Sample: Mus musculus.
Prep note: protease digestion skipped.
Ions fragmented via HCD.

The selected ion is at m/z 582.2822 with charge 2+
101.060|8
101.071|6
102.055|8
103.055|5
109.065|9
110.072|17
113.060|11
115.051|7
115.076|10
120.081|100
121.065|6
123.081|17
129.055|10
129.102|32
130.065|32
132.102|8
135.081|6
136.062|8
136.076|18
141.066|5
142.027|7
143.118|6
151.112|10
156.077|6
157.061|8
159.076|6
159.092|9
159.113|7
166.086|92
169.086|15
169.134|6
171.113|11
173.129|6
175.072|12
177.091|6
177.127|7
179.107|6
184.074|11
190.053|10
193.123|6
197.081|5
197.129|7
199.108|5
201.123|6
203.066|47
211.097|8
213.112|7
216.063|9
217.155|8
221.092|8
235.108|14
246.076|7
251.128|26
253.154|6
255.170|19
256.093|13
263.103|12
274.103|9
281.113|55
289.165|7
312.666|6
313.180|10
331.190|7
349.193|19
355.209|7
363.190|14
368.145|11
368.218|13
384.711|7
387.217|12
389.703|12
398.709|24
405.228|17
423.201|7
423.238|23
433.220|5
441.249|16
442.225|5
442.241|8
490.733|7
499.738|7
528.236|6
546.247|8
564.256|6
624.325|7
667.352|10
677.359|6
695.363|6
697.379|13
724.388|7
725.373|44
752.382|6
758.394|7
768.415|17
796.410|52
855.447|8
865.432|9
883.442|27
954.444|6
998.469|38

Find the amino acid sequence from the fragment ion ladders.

Converting the precursor at m/z 582.2822 (2+) to neutral mass gives 1162.550 Da.

y-ion series, C-terminus onward, starting at 19.018 (water plus a proton):
y1 166.086: +147.068 = F
y2 281.113: +115.027 = D
y3 368.145: +87.032 = S
Last y -> MH+ (whole peptide): 795.41 = residues left unassigned

Stepping through the b ions from the N-terminus, beginning from a proton (1.007):
b2 199.108: +198.101 = possibly P + T
b3 355.209: +156.101 = R
b4 442.241: +87.032 = S
b6 725.373: +283.132 = possibly P + W
b7 796.410: +71.037 = A
b8 883.442: +87.032 = S
b9 998.469: +115.027 = D
Remaining mass between the last b ion and MH+ - H2O: 147.08 = F

The steps fix {198.101}RS{283.132}ASDF, where a mass stands for residues that they leave open.

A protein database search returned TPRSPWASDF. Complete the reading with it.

198.101: TP, 198.100 by calculation
283.132: PW, 283.132 by calculation
Its calculated mass is 1162.541 Da, and the precursor gives 1162.550.

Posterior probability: 0.99
Labelled peaks: 166.086 y1 +F; 281.113 y2 +D; 368.145 y3 +S; 199.108 b2 +TP; 355.209 b3 +R; 442.241 b4 +S; 725.373 b6 +PW; 363.190 b6²⁺; 796.410 b7 +A; 398.709 b7²⁺; 883.442 b8 +S; 442.225 b8²⁺; 998.469 b9 +D; 499.738 b9²⁺; 263.103 y2-H2O; 389.703 b7-H2O²⁺; 865.432 b8-H2O; 433.220 b8-H2O²⁺; 490.733 b9-H2O²⁺; 171.113 a2; 697.379 a6; 768.415 a7; 855.447 a8; 141.066 internal-AS-H2O; 159.076 internal-AS; 175.072 internal-SD-CO; 203.066 internal-SD; 256.093 internal-ASD-H2O; 274.103 internal-ASD; 624.325 internal-PRSPW; 695.363 internal-PRSPWA; 120.081 Imm-F; 159.092 Imm-W